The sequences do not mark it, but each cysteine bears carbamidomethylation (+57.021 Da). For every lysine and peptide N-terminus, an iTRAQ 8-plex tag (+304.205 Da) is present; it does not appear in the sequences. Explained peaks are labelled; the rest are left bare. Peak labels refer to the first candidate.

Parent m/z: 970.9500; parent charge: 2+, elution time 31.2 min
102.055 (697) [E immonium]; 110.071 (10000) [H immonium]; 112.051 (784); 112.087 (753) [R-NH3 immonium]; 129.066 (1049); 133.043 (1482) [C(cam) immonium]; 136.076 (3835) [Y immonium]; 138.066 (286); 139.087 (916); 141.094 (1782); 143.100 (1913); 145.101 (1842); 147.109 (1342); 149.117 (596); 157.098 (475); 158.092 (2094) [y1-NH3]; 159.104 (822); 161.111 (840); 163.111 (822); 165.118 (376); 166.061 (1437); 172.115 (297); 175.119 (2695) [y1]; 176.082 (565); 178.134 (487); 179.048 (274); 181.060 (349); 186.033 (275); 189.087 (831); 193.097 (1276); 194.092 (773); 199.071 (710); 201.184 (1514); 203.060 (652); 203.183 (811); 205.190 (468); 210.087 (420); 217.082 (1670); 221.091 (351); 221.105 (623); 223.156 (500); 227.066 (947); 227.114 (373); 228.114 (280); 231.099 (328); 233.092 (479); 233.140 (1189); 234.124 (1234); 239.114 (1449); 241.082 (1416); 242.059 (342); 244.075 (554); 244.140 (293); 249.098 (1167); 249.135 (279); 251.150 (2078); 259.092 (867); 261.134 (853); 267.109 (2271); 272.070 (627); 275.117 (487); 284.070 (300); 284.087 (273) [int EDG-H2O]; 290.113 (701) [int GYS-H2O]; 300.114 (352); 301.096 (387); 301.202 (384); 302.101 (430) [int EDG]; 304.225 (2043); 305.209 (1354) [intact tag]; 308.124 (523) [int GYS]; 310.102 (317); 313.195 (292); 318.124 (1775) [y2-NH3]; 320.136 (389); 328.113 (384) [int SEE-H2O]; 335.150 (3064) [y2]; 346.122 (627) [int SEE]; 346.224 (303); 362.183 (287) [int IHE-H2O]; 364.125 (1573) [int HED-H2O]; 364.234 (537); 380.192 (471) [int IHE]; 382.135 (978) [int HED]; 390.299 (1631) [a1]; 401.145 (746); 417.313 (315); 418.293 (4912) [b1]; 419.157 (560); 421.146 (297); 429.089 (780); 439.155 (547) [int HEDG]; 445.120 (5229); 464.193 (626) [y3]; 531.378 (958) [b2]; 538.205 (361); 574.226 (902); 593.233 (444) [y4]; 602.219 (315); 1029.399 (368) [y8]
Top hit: IIHEDGYSEEECR [0.99]
Mods: only the fixed ones
Calculated mass: 1939.8889 Da
Matched intensity: 42%
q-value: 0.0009
Precursor neutral mass: 1939.885 Da
Stretches of unproven order: H3-D5, G6-E9

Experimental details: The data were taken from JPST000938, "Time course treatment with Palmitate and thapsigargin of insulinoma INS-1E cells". Sample source (organism): Rattus rattus. Sample details: material: INS-1E insulinoma cells; strain: INS-1E. The peptides result from digestion with trypsin. Setup: LTQ Orbitrap Velos, HCD.